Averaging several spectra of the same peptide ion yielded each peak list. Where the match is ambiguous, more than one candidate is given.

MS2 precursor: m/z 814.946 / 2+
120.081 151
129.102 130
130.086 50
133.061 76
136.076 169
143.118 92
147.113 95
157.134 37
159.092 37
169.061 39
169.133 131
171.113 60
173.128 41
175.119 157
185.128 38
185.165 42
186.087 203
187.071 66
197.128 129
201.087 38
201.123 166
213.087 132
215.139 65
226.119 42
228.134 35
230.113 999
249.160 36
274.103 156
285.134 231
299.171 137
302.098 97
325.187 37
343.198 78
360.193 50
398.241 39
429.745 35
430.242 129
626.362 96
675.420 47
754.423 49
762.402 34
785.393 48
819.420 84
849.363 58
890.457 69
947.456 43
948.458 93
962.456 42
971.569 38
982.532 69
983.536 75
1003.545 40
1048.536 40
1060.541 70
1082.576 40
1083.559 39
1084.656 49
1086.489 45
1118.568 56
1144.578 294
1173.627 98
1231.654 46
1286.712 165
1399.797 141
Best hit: GQIVLDLAGGTGDLTAK
Reliability: 99%
Could also be: nothing close
Modified residues: none; Elemental formula: C70H121N19O25; Monoisotopic mass: 1627.8781 Da; Cleavages seen: 10 of 16
Annotation:
- 129.102: y1-H2O
- 130.086: y1-NH3
- 147.113: y1
- 169.061: b2-NH3
- 186.087: b2
- 201.123: y2-NH3
- 299.171: b3
- 398.241: b4
- 762.402: y8
- 819.420: y9
- 890.457: y10
- 1003.545: y11
- 1082.576: b12
- 1118.568: y12
- 1231.654: y13

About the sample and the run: The sample was taken from Escherichia coli. Fragmentation used: HCD.